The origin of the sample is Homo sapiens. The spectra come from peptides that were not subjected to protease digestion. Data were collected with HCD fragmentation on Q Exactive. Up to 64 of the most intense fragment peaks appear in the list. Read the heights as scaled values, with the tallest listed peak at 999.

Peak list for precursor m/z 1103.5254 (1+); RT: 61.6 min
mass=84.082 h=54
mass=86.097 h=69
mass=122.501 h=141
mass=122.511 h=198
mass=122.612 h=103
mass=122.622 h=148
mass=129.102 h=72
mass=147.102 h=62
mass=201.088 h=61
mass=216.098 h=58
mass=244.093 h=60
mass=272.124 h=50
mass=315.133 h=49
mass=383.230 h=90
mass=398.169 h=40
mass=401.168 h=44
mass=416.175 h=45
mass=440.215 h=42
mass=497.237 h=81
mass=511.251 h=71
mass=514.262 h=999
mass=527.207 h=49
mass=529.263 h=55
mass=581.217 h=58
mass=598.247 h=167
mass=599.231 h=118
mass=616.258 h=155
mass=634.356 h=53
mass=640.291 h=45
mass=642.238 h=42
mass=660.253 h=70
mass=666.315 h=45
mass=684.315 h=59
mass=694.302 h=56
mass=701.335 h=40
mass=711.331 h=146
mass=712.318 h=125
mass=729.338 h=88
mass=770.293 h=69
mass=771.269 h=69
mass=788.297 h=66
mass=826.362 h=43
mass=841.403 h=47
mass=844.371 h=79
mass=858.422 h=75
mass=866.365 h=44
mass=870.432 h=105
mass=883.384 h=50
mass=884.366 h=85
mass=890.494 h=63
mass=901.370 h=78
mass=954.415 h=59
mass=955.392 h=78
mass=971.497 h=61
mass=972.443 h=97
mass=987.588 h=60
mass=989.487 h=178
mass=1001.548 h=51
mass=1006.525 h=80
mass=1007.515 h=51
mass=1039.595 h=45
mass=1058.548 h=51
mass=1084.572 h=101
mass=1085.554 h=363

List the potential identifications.
AEAENTIDQL, probability 0.99

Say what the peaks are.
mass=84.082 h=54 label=?
mass=86.097 h=69 label=immonium L/I
mass=122.501 h=141 label=?
mass=122.511 h=198 label=?
mass=122.612 h=103 label=?
mass=122.622 h=148 label=?
mass=129.102 h=72 label=?
mass=147.102 h=62 label=?
mass=201.088 h=61 label=b2
mass=216.098 h=58 label=?
mass=244.093 h=60 label=?
mass=272.124 h=50 label=b3
mass=315.133 h=49 label=int AEN
mass=383.230 h=90 label=?
mass=398.169 h=40 label=?
mass=401.168 h=44 label=b4
mass=416.175 h=45 label=?
mass=440.215 h=42 label=?
mass=497.237 h=81 label=?
mass=511.251 h=71 label=?
mass=514.262 h=999 label=?
mass=527.207 h=49 label=?
mass=529.263 h=55 label=?
mass=581.217 h=58 label=?
mass=598.247 h=167 label=b6-H2O
mass=599.231 h=118 label=b6-NH3
mass=616.258 h=155 label=b6
mass=634.356 h=53 label=?
mass=640.291 h=45 label=?
mass=642.238 h=42 label=?
mass=660.253 h=70 label=?
mass=666.315 h=45 label=?
mass=684.315 h=59 label=?
mass=694.302 h=56 label=?
mass=701.335 h=40 label=?
mass=711.331 h=146 label=b7-H2O
mass=712.318 h=125 label=b7-NH3
mass=729.338 h=88 label=b7
mass=770.293 h=69 label=?
mass=771.269 h=69 label=?
mass=788.297 h=66 label=?
mass=826.362 h=43 label=b8-H2O
mass=841.403 h=47 label=?
mass=844.371 h=79 label=b8
mass=858.422 h=75 label=?
mass=866.365 h=44 label=?
mass=870.432 h=105 label=?
mass=883.384 h=50 label=?
mass=884.366 h=85 label=?
mass=890.494 h=63 label=?
mass=901.370 h=78 label=?
mass=954.415 h=59 label=b9-H2O
mass=955.392 h=78 label=?
mass=971.497 h=61 label=?
mass=972.443 h=97 label=?
mass=987.588 h=60 label=?
mass=989.487 h=178 label=?
mass=1001.548 h=51 label=?
mass=1006.525 h=80 label=?
mass=1007.515 h=51 label=?
mass=1039.595 h=45 label=?
mass=1058.548 h=51 label=?
mass=1084.572 h=101 label=?
mass=1085.554 h=363 label=?